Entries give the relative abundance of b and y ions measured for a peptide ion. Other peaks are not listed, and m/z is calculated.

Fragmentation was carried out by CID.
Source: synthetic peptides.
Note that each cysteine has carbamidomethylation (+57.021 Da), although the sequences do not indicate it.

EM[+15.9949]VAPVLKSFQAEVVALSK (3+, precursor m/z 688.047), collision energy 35
259.171 (rel. 5) y5^2
447.191 (rel. 1) b4
517.334 (rel. 2) y5
616.403 (rel. 3) y6
643.312 (rel. 1) b6
653.872 (rel. 3) y12^2
659.347 (rel. 1) b12^2
710.414 (rel. 8) y13^2
745.445 (rel. 3) y7
759.948 (rel. 2) y14^2
808.475 (rel. 100) y15^2
816.483 (rel. 4) y8
843.993 (rel. 16) y16^2
893.527 (rel. 13) y17^2
944.541 (rel. 2) y9

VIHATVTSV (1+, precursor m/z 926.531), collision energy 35
350.219 (rel. 18) b3
405.234 (rel. 2) y4
421.256 (rel. 20) b4
522.303 (rel. 29) b5
577.319 (rel. 4) y6
621.372 (rel. 100) b6
714.378 (rel. 37) y7
722.420 (rel. 52) b7
809.452 (rel. 41) b8
827.462 (rel. 3) y8

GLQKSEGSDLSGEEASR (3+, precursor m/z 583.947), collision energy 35
171.113 (rel. 1) b2
175.119 (rel. 2) y1
257.653 (rel. 1) b5^2
262.151 (rel. 12) y2
296.140 (rel. 1) y5^2
299.171 (rel. 5) b3
324.651 (rel. 2) y6^2
333.188 (rel. 18) y3
368.167 (rel. 18) y7^2
424.709 (rel. 13) y8^2
427.266 (rel. 3) b4
451.714 (rel. 15) b9^2
462.231 (rel. 33) y4
482.223 (rel. 4) y9^2
508.256 (rel. 52) b10^2
514.298 (rel. 3) b5
525.739 (rel. 2) y10^2
551.772 (rel. 100) b11^2
554.249 (rel. 7) y11^2
591.273 (rel. 18) y5
618.771 (rel. 1) y12^2
643.341 (rel. 5) b6
644.804 (rel. 20) b13^2
648.295 (rel. 95) y6
662.287 (rel. 2) y13^2
700.362 (rel. 9) b7
709.326 (rel. 26) b14^2
726.334 (rel. 8) y14^2
735.327 (rel. 87) y7
744.844 (rel. 27) b15^2
787.394 (rel. 4) b8
788.360 (rel. 11) b16^2
790.363 (rel. 18) y15^2
846.905 (rel. 1) y16^2
848.411 (rel. 4) y8
902.421 (rel. 21) b9
963.438 (rel. 1) y9
1015.505 (rel. 11) b10
1102.537 (rel. 1) b11